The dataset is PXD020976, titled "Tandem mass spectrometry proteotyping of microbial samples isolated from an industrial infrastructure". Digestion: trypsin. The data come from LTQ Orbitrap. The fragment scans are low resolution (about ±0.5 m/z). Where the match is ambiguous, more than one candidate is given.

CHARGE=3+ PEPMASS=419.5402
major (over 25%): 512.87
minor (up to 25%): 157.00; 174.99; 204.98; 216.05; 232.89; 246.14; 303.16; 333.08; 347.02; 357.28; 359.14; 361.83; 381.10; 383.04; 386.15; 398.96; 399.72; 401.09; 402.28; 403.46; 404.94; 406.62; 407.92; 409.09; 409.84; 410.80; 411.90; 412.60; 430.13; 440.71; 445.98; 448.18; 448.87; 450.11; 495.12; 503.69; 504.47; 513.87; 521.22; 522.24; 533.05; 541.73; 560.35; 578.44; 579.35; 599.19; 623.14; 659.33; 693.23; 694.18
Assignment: TMEVHDNAIAR
Chance of being right: 99%
Calculated monoisotopic mass: 1255.5979 Da
Cleavages seen: 5 of 10
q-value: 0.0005
Protein match: Alkyl hydroperoxide reductase C (ahpC, A0A1C0XPY9)
Protein positions: 133-143
Observed mass: 1255.599 Da
Stretches of unproven order: H5-A8, I9-R11
Peak labels: {"y9 2+": 512.87, "y9-H2O 2+": 503.69, "y10 2+": 578.44, "y7 2+": 398.96, "a2": 204.98, "y8 2+": 448.18, "y1-H2O": 157.00, "b2": 232.89, "b3": 361.83, "y3": 359.14}